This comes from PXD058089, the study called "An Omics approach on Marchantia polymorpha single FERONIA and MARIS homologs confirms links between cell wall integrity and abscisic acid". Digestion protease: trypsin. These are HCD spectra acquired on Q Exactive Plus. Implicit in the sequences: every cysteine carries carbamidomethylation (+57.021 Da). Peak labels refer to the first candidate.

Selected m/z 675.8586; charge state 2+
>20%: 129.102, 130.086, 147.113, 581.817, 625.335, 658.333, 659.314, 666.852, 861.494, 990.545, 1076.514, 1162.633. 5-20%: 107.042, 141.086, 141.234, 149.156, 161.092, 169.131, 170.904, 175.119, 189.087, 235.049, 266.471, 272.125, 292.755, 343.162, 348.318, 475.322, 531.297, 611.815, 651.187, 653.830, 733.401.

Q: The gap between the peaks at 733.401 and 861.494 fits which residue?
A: Taking the difference yields 128.093, in agreement with lysine (K), residue mass 128.095.

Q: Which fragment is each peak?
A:
y1	147.11
y4	475.32
y6	733.40
y7	861.49
y8	990.55
y9^2	531.30
y10	1162.63
y10^2	581.82
y11^2	625.34
b2	189.09
b10	1076.51
y1-18	129.10
y1-17	130.09
b3-18	272.13
b4-18	343.16
a2	161.09
precursor-18^2	666.85

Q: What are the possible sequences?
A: TSTAEKEESLKK, probability 0.99

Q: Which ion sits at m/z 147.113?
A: The peak at m/z 147.113 belongs to y1, i.e. the last residue (K), charge 1+.

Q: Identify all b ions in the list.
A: b2 and b10.

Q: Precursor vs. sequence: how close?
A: Error -0.9 ppm vs. calculated m/z 675.8592.

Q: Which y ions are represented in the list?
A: y1, y4, y6, y7, y8, y9, y10 and y11.